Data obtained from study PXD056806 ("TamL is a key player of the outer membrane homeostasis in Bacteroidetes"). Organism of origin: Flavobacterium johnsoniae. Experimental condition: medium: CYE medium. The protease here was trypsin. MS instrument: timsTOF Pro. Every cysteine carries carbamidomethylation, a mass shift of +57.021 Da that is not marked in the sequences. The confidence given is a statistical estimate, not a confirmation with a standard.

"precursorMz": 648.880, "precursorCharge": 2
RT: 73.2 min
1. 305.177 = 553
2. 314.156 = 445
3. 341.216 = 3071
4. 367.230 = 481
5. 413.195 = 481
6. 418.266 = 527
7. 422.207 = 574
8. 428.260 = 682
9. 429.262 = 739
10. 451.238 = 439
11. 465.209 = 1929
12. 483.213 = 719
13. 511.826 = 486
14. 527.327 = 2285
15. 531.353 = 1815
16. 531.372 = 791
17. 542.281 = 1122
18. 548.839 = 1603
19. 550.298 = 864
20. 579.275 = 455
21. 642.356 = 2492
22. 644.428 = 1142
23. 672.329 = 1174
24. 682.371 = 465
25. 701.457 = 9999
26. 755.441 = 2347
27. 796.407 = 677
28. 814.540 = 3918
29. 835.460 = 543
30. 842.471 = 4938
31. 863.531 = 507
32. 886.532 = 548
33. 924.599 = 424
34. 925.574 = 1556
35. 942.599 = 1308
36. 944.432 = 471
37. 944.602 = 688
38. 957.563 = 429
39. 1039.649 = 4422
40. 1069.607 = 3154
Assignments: y3 = 305.177, y4 = 418.266, y5 = 531.353, y6 = 644.428, y7 = 701.457, y8 = 814.540, y9 = 942.599, y10 = 1039.649, y11(2+) = 548.839, b5 = 483.213, y9-H2O = 924.599, y9-NH3 = 925.574, b5-H2O = 465.209, b6-NH3 = 579.275
Proposed peptides:
* EAGPQLGILLSAK: 0.95
* EAGPQIGILLSAK: 0.05
Leucine and isoleucine cannot be told apart here.
Modifications: none | Formula: C58H101N15O18 | Explained intensity: 50% | Backbone bonds with an ion: 9 of 12 | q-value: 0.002 | Protein match: Outer membrane protein beta-barrel domain-containing protein (Fjoh_0125, A5FNR0) | Position in protein: 111-123 | Protein's organism: Flavobacterium johnsoniae | Observed mass: 1295.745 Da | Specificity: one end was not made by the enzyme